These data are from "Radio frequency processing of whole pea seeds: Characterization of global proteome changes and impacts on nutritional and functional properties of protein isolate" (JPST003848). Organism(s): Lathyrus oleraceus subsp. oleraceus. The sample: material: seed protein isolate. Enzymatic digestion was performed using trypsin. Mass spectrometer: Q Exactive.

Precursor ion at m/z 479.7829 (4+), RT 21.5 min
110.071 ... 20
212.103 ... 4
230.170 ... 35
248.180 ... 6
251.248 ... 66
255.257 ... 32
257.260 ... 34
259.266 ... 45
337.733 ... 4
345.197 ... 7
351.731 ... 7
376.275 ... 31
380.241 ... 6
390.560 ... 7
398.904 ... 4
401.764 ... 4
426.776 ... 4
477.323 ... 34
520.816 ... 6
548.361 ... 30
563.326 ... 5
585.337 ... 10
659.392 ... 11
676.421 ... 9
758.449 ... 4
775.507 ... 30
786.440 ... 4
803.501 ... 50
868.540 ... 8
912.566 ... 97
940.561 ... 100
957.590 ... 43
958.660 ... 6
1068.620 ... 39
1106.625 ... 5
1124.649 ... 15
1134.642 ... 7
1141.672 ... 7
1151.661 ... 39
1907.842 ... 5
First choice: [TMT6plex]-DK[TMT6plex]THQTAQATK[TMT6plex]
Reliability: very high, 99%
Formula: C74[13C]12H145N20[15N]3O25
Calculated mass: 1915.1096 Da
Error: -3.7 ppm
Intensity explained: 63%
Precursor neutral mass: 1915.102 Da
Order taken from the database: none
Fragment matches:
mz,ion
376.275,y1
477.323,y2
548.361,y3
676.421,y4
345.197,b1
351.731,b2++
803.501,b3
940.561,b4
1068.620,b5
585.337,b6++
390.560,b6+++
659.392,y4-NH3
1151.661,b6-H2O
775.507,a3
912.566,a4
110.071,imm(H)
230.170,intact tag